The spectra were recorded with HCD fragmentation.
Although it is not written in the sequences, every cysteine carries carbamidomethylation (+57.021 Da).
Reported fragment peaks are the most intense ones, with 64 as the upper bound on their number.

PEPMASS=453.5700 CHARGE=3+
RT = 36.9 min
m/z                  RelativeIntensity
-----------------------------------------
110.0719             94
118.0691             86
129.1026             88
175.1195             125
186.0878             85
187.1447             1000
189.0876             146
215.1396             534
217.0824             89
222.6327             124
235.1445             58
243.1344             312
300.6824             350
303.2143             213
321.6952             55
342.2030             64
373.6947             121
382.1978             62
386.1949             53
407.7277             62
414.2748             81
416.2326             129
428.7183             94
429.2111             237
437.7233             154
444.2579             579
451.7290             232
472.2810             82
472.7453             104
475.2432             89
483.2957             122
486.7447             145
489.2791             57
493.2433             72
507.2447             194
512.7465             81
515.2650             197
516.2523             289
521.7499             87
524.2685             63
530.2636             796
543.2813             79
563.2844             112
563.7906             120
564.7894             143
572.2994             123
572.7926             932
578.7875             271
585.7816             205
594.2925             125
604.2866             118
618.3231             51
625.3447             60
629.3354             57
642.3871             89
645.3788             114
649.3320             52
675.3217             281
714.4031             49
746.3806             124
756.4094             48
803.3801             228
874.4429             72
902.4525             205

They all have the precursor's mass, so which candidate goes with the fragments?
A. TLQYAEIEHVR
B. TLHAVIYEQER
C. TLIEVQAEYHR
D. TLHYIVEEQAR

C fits best.

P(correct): 0.90
Peak assignments:
  175.1195 y1
  475.2432 y3
  604.2866 y4
  675.3217 y5
  803.3801 y6
  902.4525 y7
  451.7290 y7^2
  516.2523 y8^2
  572.7926 y9^2
  382.1978 y9^3
  629.3354 y10^2
  215.1396 b2
  507.2447 y8-H2O^2
  563.7906 y9-H2O^2
  187.1447 a2
  342.2030 internal IEV
  110.0719 imm. H